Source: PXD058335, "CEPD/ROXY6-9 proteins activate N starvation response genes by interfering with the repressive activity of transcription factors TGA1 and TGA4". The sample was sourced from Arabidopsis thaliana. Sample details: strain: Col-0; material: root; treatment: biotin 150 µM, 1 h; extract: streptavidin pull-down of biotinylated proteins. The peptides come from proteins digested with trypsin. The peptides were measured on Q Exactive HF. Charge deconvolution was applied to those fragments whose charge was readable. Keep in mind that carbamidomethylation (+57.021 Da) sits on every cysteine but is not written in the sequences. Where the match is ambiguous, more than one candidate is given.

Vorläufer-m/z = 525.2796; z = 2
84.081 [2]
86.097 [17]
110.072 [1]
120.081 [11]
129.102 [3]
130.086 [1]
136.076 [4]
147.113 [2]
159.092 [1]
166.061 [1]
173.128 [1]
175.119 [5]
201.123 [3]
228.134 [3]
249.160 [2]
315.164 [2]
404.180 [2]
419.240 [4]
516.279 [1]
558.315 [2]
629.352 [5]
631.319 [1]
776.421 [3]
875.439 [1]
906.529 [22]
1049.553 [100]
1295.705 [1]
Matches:
* (fo)-DLFARPFR [90%]
Modified residues: formylation on the N-terminus | Calculated mass: 1048.5454 Da | Cleavages seen: 4 of 7 | Measured neutral mass: 1048.545 Da
Identified fragments: 1049.553 (precursor) | 906.529 (y7) | 86.097 (imm(L/I)) | 120.081 (imm(F)) | 629.352 (y5-NH3) | 175.119 (y1) | 419.240 (y3) | 776.421 (y6-NH3) | 558.315 (y4-NH3) | 404.180 (b3) | 516.279 (precursor-H2O 2+) | 875.439 (b7) | 631.319 (b5)